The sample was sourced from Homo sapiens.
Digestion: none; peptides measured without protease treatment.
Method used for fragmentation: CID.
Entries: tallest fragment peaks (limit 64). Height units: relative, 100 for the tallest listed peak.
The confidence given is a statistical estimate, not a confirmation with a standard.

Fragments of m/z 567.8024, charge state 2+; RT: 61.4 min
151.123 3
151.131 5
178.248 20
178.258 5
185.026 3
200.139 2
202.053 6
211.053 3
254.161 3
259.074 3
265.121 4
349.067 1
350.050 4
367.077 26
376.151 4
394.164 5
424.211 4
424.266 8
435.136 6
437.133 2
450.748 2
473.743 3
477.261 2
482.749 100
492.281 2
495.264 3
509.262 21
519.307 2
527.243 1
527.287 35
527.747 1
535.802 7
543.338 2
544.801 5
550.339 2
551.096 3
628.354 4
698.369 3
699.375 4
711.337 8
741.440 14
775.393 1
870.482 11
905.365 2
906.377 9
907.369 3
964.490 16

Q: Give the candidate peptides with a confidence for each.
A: GLPRFGIEM[Oxidation]V 0.99

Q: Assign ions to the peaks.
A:
254.161 → PR internal
265.121 → y2
376.151 → y3-H2O
394.164 → y3
424.266 → b4
450.748 → y8-CH4SO++
473.743 → y8-H2O++
482.749 → y8++
509.262 → b9++
535.802 → parent-CH4SO++
628.354 → b6
711.337 → y6
741.440 → b7
870.482 → b8
964.490 → y8

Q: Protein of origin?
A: Zinc finger protein 106 (ZNF106, Q9H2Y7), residues 808 to 817.

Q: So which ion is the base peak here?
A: Ion: y8++. m/z: 482.749. Corresponds to the last 8 residues (PRFGIEMV), charge 2+.

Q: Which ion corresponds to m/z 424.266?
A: The annotation at m/z 424.266 is b4, which stands for the first 4 residues (GLPR), charge 1+.